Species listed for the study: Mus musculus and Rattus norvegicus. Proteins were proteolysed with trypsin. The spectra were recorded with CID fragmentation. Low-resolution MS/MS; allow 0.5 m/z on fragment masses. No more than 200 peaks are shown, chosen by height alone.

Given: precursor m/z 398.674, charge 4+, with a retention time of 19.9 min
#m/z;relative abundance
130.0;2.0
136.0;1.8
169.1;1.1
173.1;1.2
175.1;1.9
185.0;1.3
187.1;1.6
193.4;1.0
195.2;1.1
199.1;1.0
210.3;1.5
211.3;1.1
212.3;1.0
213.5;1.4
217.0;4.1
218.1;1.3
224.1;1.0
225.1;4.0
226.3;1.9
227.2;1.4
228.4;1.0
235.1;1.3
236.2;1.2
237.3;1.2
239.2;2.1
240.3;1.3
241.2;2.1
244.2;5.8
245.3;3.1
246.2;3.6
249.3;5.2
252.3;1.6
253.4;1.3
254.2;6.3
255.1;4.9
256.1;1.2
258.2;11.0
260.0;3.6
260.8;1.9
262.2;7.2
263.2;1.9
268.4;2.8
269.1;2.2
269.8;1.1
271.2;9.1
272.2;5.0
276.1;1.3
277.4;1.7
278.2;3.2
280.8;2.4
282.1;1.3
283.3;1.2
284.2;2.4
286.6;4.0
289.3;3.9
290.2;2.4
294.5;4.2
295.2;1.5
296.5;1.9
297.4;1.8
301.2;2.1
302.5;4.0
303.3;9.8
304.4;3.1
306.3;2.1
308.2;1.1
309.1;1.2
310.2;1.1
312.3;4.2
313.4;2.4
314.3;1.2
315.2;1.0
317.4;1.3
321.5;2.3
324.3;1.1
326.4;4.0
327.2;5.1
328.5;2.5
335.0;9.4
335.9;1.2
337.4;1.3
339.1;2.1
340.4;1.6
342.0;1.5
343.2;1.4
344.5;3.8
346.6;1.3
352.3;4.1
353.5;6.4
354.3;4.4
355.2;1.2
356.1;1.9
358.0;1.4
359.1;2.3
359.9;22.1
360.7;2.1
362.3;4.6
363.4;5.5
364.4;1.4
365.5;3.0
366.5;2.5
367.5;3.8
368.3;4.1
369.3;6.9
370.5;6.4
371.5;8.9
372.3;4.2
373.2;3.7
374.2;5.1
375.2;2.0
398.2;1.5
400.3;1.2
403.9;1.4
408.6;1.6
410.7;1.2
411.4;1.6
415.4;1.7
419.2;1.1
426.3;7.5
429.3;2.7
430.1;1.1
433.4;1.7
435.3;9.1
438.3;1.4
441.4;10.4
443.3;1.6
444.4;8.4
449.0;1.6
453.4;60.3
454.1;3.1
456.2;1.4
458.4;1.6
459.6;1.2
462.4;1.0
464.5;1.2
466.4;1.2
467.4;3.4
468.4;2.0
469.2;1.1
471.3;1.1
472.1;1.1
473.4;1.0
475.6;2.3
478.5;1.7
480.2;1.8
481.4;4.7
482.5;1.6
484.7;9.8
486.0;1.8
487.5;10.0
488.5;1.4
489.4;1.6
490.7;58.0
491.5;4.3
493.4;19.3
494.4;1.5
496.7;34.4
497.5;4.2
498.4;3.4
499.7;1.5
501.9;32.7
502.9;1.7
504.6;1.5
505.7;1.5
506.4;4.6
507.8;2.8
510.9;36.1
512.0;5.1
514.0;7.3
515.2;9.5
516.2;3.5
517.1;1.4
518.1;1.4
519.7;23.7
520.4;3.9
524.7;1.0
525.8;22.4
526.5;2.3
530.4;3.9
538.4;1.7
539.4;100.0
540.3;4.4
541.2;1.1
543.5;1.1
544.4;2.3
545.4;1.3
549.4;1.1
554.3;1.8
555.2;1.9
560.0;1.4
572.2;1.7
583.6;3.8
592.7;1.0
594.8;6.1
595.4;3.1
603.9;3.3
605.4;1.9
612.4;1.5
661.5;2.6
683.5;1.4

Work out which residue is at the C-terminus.
R (arginine).

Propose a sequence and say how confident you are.
NRDEGS[Formyl]YHVDESR (85%)

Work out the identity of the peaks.
539.4 y9(2+) | 453.4 y7(2+) | 510.9 y8(2+) | 501.9 y8-H2O(2+) | 359.9 y9(3+) | 493.4 y12(3+) | 258.2 b4(2+) | 441.4 y11(3+) | 303.3 y5(2+) | 515.2 b4 | 271.2 b2 | 371.5 y6(2+) | 444.4 b11(3+) or y7-H2O(2+) | 262.2 y2 | 516.2 b4 isotope

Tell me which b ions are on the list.
b2 and b4.

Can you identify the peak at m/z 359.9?
The peak at m/z 359.9 is the ion y9(3+), which here means the last 9 residues (GSYHVDESR), charge 3+.

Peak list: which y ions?
y2, y5, y6, y7, y8, y9, y11 and y12.

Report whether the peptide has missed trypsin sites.
Cleavage did not occur after R2; the total is 1.